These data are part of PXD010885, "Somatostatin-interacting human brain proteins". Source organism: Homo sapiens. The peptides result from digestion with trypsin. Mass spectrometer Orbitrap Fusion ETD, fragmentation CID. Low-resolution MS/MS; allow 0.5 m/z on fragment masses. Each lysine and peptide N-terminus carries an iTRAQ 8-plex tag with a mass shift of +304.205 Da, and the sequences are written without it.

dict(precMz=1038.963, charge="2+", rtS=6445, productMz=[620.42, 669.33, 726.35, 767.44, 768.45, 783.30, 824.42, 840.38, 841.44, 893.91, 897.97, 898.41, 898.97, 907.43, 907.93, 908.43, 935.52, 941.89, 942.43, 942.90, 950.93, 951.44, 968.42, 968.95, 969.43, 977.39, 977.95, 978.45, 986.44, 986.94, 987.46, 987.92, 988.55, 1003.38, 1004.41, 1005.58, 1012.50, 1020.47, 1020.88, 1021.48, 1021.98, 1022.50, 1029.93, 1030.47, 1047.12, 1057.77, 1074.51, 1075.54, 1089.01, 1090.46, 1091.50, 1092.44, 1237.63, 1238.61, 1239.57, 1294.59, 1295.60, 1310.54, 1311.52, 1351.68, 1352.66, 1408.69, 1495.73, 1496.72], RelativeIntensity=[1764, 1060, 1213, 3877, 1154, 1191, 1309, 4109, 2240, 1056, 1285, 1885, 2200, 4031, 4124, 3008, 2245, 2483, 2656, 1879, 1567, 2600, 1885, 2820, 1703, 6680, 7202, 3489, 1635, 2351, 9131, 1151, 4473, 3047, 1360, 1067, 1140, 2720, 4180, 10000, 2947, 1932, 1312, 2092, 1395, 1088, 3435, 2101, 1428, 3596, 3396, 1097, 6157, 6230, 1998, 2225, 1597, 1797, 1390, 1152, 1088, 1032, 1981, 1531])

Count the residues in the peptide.
It contains 21 residues.

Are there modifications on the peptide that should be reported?
No, there is none to report.

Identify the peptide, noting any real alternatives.
GGGGSFGYSYGGGSGGGFSAS - confident

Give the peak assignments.
987.46 is b8, 1237.63 is b10, 840.38 is y11, 767.44 is b6, 1090.46 is y13, 1074.51 is b9, 1003.38 is y12, 841.44 is y11 isotope, 1294.59 is b11, 1075.54 is b9 isotope, 1495.73 is b14, 1310.54 is y15, 620.42 is b5, 1295.60 is b11 isotope, 1496.72 is b14 isotope, 1311.52 is y15 isotope, 1004.41 is y12 isotope, 1029.93 is parent-H2O++, 824.42 is b7, 726.35 is y9, 783.30 is y10, 768.45 is b6 isotope, 1351.68 is b12, 1352.66 is b12 isotope, 669.33 is y8, 1408.69 is b13

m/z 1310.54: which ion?
That peak, m/z 1310.54, is y15: the last 15 residues (GYSYGGGSGGGFSAS), charge 1+.